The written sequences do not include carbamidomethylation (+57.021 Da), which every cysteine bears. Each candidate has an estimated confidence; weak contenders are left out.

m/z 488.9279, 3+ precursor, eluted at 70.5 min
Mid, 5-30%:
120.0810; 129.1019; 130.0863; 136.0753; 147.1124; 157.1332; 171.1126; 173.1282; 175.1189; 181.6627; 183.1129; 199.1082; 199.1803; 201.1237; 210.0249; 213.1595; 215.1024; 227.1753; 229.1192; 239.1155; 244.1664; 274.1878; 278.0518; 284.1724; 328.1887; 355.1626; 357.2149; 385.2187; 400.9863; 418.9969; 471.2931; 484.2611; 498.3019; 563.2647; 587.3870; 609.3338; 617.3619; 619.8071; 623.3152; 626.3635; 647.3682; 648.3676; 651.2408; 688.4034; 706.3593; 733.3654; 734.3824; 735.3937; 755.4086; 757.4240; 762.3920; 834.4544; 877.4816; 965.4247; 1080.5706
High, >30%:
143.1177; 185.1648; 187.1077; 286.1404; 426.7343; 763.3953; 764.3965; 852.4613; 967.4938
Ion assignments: 147.11 [y1] | 284.17 [y2] | 385.22 [y3] | 626.36 [y5] | 755.41 [y6] | 852.46 [y7] | 426.73 [y7++] | 967.49 [y8] | 171.11 [b2] | 286.14 [b3] | 498.30 [b5] | 1080.57 [b10] | 129.10 [y1-H2O] | 130.09 [y1-NH3] | 609.33 [y5-NH3] | 834.45 [y7-H2O] | 143.12 [a2] | 328.19 [int DVL] | 355.16 [int PEQ] | 706.36 [int PEQLTH]
Matches:
  VADVLDPEQLTHK, 99%
Mods: none
Theoretical neutral mass: 1463.7620 Da
Precursor mass error: -0.1 ppm
Matched intensity: 40%
Bond coverage: 9 of 12
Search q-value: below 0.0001
Protein: Adenylosuccinate synthetase (purA, P9WHN3)
Location: 148-160

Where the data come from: This one is from Mycobacterium tuberculosis H37Rv. Enzymatic digestion was performed using trypsin. For these measurements the instrument was Orbitrap Eclipse.